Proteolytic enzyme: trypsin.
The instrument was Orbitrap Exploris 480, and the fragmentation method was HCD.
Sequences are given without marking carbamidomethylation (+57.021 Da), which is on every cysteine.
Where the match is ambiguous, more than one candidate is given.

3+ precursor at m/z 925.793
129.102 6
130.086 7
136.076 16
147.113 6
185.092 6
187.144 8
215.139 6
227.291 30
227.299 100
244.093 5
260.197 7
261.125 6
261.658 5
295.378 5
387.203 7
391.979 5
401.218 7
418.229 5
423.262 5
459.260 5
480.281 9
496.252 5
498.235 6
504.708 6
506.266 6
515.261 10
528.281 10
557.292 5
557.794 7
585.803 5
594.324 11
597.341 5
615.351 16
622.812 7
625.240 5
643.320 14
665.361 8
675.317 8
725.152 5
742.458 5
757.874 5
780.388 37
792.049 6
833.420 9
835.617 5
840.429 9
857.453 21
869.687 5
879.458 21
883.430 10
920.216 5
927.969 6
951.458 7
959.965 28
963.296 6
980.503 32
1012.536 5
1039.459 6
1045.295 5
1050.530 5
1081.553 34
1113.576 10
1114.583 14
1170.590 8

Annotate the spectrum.
147.11 y1 +K; 260.20 y2 +L; 423.26 y3 +Y; 480.28 y4 +G; 594.32 y5 +N; 665.36 y6 +A; 780.39 y7 +D; 879.46 y8 +V; 980.50 y9 +T; 1081.55 y10 +T; 622.81 y11^2+ +Y; 959.97 y17^2+; 215.14 b2 +IT; 459.26 b4 +PF; 615.35 b6 +GV; 857.45 b8 +NQ; 129.10 y1-H2O; 130.09 y1-NH3; 927.97 y17-CH4SO^2+; 951.46 y17-NH3^2+; 597.34 b6-H2O; 840.43 b8-NH3; 187.14 a2; 261.13 internal PY; 401.22 internal PFGV; 515.26 internal PFGVN; 528.28 internal PGPYI; 643.32 internal PFGVNQ; 675.32 internal PGPYIM[Oxidation]; 136.08 Imm-Y

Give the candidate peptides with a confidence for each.
ITPFGVNQPGPYIM[Oxidation]YTTVDANGYLK (almost certain)

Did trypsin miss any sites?
It has none.

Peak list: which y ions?
y1, y2, y3, y4, y5, y6, y7, y8, y9, y10, y11 and y17.

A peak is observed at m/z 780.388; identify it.
The ion y7 accounts for m/z 780.388: the last 7 residues (DANGYLK), charge 1+.